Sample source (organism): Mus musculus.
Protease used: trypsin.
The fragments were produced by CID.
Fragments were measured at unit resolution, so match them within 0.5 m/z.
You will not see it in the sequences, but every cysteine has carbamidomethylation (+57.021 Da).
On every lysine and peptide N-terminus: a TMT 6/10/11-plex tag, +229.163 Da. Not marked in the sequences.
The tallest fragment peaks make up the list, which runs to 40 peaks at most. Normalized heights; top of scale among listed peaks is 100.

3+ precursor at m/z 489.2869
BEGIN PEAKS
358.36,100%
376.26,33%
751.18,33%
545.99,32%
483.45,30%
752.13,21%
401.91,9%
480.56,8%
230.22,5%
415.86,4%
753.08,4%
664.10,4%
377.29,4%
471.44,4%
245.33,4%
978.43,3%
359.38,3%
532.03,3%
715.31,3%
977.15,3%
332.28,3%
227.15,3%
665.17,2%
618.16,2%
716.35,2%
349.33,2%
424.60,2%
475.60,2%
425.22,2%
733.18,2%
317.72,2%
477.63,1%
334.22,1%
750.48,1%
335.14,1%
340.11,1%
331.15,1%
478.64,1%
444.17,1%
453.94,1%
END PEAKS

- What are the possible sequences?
  TFWSPELK
ID confidence: secure, 99%

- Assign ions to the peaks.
  358.36 [y4++], 376.26 [b4++ or y1+], 401.91 [y5++], 424.60 [b5++], 483.45 [p-H2O+++], 545.99 [b7++], 618.16 [y3+], 664.10 [b3+], 715.31 [y4+], 751.18 [b4+], 977.15 [b6+]

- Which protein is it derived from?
  ERC protein 2 (Erc2, Q6PH08), residues 184 to 191 (other genes whose proteins hold it: 1).

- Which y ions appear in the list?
  y3, y4 and y5.

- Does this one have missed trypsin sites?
  It has none.